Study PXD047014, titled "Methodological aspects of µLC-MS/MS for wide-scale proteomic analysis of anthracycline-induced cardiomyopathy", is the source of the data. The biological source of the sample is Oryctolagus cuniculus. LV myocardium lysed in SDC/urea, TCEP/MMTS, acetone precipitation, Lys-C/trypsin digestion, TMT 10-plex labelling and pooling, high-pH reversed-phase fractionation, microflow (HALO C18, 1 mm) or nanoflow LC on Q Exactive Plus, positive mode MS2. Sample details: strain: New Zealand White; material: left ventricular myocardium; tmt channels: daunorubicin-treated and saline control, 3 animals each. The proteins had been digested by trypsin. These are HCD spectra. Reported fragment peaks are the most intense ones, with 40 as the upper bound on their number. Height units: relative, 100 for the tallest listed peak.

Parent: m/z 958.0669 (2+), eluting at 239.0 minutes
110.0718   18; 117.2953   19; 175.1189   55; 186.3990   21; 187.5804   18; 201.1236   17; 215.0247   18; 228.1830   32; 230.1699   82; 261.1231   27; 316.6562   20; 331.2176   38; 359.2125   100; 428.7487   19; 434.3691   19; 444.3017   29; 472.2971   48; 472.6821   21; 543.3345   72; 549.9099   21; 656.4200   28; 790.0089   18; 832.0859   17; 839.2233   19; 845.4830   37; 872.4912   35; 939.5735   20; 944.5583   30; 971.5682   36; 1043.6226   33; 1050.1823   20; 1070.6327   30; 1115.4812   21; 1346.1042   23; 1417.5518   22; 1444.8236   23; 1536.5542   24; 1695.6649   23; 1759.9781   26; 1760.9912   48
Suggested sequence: (+229.16)-EIAITDVVPYPISLR
ID confidence: 0.90
Modifications: a TMT 6/10/11-plex tag on the N-terminus
Molecular formula: C86[13C]4H148N19[15N]O25
Calculated monoisotopic mass: 1914.1029 Da
Precursor mass error: +8.5 ppm
Matched intensity: 57%
Bonds covered: 8 of 14
From protein: Heat shock 70 kDa protein 4 (HSPA4, G1SV05)
Species: Oryctolagus cuniculus
Measured neutral mass: 1914.119 Da
Annotated peaks: 359.2125 (b1), 230.1699 (intact tag), 543.3345 (b3), 175.1189 (y1), 472.2971 (b2), 331.2176 (a1), 845.4830 (y7), 971.5682 (b7), 872.4912 (b6), 1043.6226 (y9), 1070.6327 (b8), 944.5583 (y8), 444.3017 (a2), 656.4200 (b4), 261.1231 (int PY), 201.1236 (int IS)